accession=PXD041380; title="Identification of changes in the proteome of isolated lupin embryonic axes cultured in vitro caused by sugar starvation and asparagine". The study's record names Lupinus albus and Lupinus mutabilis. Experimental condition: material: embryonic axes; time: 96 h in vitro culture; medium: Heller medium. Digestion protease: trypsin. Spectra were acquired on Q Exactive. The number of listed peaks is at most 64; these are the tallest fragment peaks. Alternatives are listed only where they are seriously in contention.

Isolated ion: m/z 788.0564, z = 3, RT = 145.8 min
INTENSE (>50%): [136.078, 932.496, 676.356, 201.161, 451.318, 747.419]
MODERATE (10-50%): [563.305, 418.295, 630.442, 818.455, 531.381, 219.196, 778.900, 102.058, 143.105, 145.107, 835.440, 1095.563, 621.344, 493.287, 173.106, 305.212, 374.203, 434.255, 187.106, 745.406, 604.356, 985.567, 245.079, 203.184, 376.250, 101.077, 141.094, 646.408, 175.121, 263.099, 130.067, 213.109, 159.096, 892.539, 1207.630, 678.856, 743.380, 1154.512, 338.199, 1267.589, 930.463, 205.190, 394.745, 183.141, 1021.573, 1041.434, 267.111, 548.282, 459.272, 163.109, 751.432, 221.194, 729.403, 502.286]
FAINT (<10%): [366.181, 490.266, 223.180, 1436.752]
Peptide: [iTRAQ8plex]-EELAANYLLDHIHEFDE
ID confidence: near certain
Modifications: an iTRAQ 8-plex tag on the N-terminus | Backbone bonds with an ion: 9 of 16 | Peptide ends: one end was not made by the enzyme | Order taken from the database: L3-A4, H11-E17
Fragment annotation: 136.078 Imm-Y | 932.496 b6 | 747.419 b4 | 563.305 b2 | 818.455 b5 | 778.900 b11-NH3^2+ | 835.440 b12-NH3^2+ | 1095.563 b7 | 305.212 tag ion | 434.255 b1 | 245.079 y2-H2O | 1154.512 y9 | 1267.589 y10 | 1041.434 y8 | 729.403 b4-H2O | 1436.752 b10